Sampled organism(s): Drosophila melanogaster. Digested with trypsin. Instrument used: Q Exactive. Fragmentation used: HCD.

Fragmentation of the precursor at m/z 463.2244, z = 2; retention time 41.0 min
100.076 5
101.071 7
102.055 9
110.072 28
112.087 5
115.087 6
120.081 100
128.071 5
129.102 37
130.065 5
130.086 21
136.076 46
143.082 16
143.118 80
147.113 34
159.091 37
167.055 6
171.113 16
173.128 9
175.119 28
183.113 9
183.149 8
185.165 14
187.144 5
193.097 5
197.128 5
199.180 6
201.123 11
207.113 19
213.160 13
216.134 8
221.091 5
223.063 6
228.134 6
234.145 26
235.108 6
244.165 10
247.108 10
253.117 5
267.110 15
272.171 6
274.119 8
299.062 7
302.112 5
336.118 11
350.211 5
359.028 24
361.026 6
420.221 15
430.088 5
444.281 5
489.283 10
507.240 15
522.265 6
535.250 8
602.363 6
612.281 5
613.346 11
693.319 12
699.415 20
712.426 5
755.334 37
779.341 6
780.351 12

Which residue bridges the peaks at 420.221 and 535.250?
The separation is 115.029, consistent with aspartate (D) at residue mass 115.027.

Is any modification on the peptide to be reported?
The answer is no.

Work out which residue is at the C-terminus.
Lysine, i.e. K.

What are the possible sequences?
AVGYDWSK
Confidence in the match: near certain
Competing matches: none

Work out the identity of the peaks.
129.102: y1-H2O | 130.086: y1-NH3 | 136.076: imm(Y) | 143.118: a2 | 147.113: y1 | 159.091: imm(W) | 171.113: b2 | 216.134: y2-H2O | 228.134: b3 | 234.145: y2 | 336.118: internal GYD | 420.221: y3 | 535.250: y4 | 755.334: y6 | 779.341: b7

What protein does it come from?
Protein Rae1 (Rae1, Q9W2E7), residues 312 to 319.